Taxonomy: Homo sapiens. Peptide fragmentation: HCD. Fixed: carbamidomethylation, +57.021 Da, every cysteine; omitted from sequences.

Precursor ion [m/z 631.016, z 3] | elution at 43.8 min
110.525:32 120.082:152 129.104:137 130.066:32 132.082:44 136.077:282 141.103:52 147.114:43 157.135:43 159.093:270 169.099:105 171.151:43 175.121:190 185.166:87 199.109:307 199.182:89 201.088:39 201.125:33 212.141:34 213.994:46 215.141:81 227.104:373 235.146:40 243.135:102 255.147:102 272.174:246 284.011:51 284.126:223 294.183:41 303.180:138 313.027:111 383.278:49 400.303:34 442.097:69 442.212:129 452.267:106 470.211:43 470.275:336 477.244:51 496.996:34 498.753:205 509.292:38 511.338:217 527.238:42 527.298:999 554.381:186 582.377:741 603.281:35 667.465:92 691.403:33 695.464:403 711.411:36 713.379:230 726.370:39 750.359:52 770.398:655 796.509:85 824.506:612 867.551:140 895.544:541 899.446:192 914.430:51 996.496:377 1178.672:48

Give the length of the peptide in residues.
Peptide length = 17 residues.

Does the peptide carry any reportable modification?
No, nothing to report.

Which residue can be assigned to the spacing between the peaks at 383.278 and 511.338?
The separation is 128.060, consistent with glutamine (Q) at residue mass 128.059.

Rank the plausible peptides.
RLLQALEAPEGWGPTPR
Assignment confidence: confident

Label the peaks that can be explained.
AP-CO internal at 141.10 | imm W at 159.09 | AP internal at 169.10 | y(1) at 175.12 | PT internal at 199.11 | EA internal at 201.09 | LE-CO internal at 215.14 | PE internal at 227.10 | LE internal at 243.14 | y(2)-NH3 at 255.15 | y(2) at 272.17 | PEG internal at 284.13 | b(3) at 383.28 | WGPT internal at 442.21 | y(4)-H2O at 452.27 | PEGW internal at 470.21 | y(4) at 470.28 | y(9)++ at 498.75 | y(5)-H2O at 509.29 | b(4) at 511.34 | y(5) at 527.30 | a(5) at 554.38 | b(5) at 582.38 | a(6) at 667.47 | b(6) at 695.46 | y(6) at 713.38 | y(7) at 770.40 | a(7) at 796.51 | b(7) at 824.51 | a(8) at 867.55 | b(8) at 895.54 | y(8) at 899.45 | y(9) at 996.50 | b(11) at 1178.67

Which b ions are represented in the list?
b3, b4, b5, b6, b7, b8 and b11.

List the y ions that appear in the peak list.
y1, y2, y4, y5, y6, y7, y8 and y9.

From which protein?
Tumor necrosis factor receptor superfamily member 6B (TNFRSF6B, O95407), residues 231 to 247.